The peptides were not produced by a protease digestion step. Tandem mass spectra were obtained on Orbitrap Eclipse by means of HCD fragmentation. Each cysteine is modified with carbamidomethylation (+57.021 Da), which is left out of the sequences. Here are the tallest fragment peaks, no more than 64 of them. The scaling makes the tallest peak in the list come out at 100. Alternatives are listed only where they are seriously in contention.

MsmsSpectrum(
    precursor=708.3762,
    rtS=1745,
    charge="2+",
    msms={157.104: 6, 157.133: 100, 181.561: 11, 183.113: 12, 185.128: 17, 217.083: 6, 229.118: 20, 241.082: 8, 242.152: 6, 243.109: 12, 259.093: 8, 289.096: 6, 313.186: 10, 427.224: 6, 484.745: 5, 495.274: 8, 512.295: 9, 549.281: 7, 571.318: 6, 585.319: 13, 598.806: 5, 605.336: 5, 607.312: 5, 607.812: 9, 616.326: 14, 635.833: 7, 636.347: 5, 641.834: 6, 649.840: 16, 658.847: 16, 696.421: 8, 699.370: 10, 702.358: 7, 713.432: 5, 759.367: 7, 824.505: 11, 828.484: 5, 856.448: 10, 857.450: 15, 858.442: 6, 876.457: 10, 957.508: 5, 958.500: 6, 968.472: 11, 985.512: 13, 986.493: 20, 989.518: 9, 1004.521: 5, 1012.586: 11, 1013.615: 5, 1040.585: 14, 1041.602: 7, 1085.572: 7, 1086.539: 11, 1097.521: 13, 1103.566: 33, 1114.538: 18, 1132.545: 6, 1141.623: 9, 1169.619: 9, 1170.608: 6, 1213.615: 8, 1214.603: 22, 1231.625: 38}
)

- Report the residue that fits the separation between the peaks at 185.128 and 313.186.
  The spacing of 128.058 matches glutamine (Q), whose residue mass is 128.059.

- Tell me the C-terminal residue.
  Valine, i.e. V.

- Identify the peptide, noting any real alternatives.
  AIQNLRKSEEEV
Chance of being right: 99%

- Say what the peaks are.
  876.457 y7
989.518 y8
495.274 y8^2
1103.566 y9
1231.625 y10
616.326 y10^2
185.128 b2
313.186 b3
427.224 b4
696.421 b6
824.505 b7
1040.585 b9
1169.619 b10
585.319 b10^2
649.840 b11^2
229.118 y2-H2O
858.442 y7-H2O
1085.572 y9-H2O
1086.539 y9-NH3
1213.615 y10-H2O
1214.603 y10-NH3
607.312 y10-H2O^2
607.812 y10-NH3^2
157.133 a2
1012.586 a9
699.370 parent-H2O^2
217.083 internal SE
241.082 internal EE-H2O
242.152 internal IQ
243.109 internal QN
259.093 internal EE
512.295 internal QNLR